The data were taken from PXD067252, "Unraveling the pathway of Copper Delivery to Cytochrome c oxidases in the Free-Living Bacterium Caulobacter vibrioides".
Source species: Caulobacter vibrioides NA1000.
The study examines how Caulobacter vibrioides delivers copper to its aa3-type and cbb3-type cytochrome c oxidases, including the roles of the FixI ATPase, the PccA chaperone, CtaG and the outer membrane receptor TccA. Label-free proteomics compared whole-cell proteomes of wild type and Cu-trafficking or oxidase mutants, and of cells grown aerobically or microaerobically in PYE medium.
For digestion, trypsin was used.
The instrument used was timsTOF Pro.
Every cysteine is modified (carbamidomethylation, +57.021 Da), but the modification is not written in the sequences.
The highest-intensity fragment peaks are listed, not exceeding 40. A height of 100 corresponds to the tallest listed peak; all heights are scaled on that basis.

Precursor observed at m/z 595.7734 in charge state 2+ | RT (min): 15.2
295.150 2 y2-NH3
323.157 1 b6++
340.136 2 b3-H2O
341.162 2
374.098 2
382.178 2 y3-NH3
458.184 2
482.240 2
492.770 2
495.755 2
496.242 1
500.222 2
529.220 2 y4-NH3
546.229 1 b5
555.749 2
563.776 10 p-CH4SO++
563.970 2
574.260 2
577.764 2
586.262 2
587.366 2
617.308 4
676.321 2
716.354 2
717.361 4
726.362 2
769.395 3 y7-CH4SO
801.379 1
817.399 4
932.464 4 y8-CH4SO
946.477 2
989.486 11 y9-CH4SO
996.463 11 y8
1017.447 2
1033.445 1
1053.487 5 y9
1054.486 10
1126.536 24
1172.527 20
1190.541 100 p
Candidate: HGYTSVM[Oxidation]SHR
Certainty: highly likely, 90%
Chemical formula: C49H75N17O16S
Monoisotopic mass: 1189.5298 Da
Precursor mass error: +2.0 ppm
Intensity explained: 59%
Backbone bonds with an ion: 4 of 9
Species: Caulobacter vibrioides
Observed mass: 1189.532 Da
Order not shown by the fragments: Y3-S5, M7-R10